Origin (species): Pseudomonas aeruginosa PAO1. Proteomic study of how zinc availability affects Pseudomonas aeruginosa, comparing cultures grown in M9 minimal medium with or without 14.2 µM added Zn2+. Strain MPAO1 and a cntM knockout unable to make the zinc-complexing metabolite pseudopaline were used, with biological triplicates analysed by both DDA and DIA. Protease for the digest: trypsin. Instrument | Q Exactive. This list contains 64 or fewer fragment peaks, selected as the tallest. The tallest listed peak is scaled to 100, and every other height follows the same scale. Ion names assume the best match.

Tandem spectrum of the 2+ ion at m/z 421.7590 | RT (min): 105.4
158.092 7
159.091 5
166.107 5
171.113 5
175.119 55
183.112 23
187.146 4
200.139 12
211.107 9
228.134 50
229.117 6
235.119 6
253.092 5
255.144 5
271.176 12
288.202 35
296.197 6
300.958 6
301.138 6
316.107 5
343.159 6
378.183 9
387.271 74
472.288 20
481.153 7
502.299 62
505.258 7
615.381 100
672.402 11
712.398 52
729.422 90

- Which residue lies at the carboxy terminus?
  R (arginine).

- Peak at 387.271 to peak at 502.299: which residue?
  The gap comes to 115.028. The residue that fits is aspartate (D), residue mass 115.027.

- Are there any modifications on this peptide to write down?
  None to report.

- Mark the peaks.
  y1 (175.119); y2 (288.202); y3 (387.271); y4 (502.299); y5 (615.381); y6 (729.422); b2 (228.134); y1-NH3 (158.092); y2-NH3 (271.176); y6-NH3 (712.398); b2-NH3 (211.107); a2 (200.139); internal-LD (229.117); internal-NLD (343.159)

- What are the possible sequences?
  INLDVIR
Match probability: 0.99

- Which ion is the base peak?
  That's y5 at m/z 615.381, in other words the last 5 residues (LDVIR), charge 1+.

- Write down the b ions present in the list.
  b2.